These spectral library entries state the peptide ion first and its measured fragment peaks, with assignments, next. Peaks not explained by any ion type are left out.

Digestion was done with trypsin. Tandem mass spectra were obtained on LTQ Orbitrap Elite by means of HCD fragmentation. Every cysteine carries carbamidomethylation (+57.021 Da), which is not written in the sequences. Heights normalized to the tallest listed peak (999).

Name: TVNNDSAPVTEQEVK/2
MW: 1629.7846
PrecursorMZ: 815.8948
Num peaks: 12
147.113 100 y1
173.129 329 a2
201.125 140 b2
344.121 98 int NND
684.319 90 int PVTEQE
733.370 233 y6
929.496 999 y8
1000.546 205 y9
1087.555 243 y10
1202.597 203 y11
1316.644 132 y12
1430.689 195 y13
How sure: high, 90%

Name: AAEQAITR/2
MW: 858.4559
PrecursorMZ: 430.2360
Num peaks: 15
143.082 694 b2
175.119 251 y1
259.140 69 y2-NH3
272.124 115 b3
276.167 553 y2
285.671 119 y5-H2O(2+)
311.136 153 int AEQ-H2O
329.145 69 int AEQ
389.251 409 y3
460.289 999 y4
571.321 238 y5-NH3
588.347 972 y5
699.378 178 y6-H2O
717.390 917 y6
788.428 182 y7
How sure: very high, 99%

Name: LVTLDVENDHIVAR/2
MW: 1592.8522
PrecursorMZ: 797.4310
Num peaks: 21
175.119 427 y1
185.165 728 a2
187.144 217 int TL-CO
213.160 705 b2
215.141 214 int TL
296.198 298 b3-H2O
314.209 415 b3
330.167 415 int TLD
458.307 180 y4
526.779 247 y9(2+)
542.323 191 b5
584.295 264 y10(2+)
595.370 521 y5
640.829 211 y11(2+)
691.357 968 y12(2+)
824.435 326 y7
953.481 714 y8
1052.545 632 y9
1167.569 999 y10
1280.667 345 y11
1381.719 614 y12
How sure: very high, 99%

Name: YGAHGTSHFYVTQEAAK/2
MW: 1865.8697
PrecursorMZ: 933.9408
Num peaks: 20
129.103 390 y1-H2O
147.113 324 y1
289.187 350 y3
418.229 394 y4
429.190 630 b4
486.212 418 b5
647.340 688 y6
788.380 722 y14(2+)
789.857 999 b14(2+)
811.334 329 b8
825.366 644 b15(2+)
860.891 465 b16(2+)
909.470 369 y8
924.934 923 parent-H2O(2+)
958.416 326 b9
1056.547 388 y9
1193.611 372 y10
1220.554 761 b11
1438.713 684 y13
1439.704 739 y13+i
How sure: very high, 99%

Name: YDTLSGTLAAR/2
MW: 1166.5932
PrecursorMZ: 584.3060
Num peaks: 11
136.076 597 imm(Y)
175.120 217 y1
201.123 89 int LS
251.102 180 a2
279.098 333 b2
362.137 132 b3-H2O
380.146 202 b3
588.349 348 y6
675.379 999 y7
788.467 219 y8
889.508 326 y9
How sure: very high, 99%